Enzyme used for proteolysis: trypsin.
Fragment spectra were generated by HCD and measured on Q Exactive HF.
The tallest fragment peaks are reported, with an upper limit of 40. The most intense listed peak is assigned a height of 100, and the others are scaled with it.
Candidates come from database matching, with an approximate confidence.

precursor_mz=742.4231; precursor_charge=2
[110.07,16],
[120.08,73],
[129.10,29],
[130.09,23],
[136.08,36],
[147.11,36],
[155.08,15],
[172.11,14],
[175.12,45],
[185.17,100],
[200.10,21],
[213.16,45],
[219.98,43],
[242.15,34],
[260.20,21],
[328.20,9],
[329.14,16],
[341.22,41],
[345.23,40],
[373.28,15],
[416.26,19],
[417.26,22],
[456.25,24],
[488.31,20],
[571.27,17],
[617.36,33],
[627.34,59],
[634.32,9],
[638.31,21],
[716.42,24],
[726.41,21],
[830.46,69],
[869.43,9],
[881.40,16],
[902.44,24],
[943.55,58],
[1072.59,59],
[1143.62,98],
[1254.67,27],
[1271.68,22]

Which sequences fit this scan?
{"VLQAELNVEDIIK": 0.99}

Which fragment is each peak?
ion	m/z
y1	147.11
y2	260.20
y3	373.28
y4	488.31
y5	617.36
y6	716.42
y7	830.46
y8	943.55
y9	1072.59
y10	1143.62
y11	1271.68
b2	213.16
b3	341.22
y1-H2O	129.10
y1-NH3	130.09
y11-NH3	1254.67
y11-H2O++	627.34
a2	185.17
QA-CO internal	172.11
QA internal	200.10
LQ internal	242.15
QAE internal	329.14
ELNV internal	456.25

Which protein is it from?
Protein MIX23 (Ccdc58, Q9VW41), residues 105 to 117.

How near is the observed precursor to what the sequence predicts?
By calculation the m/z is 742.4220, which means an error of +1.5 ppm.

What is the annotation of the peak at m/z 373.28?
The peak at m/z 373.28 is assigned to y3, which represents the last 3 residues (IIK), charge 1+.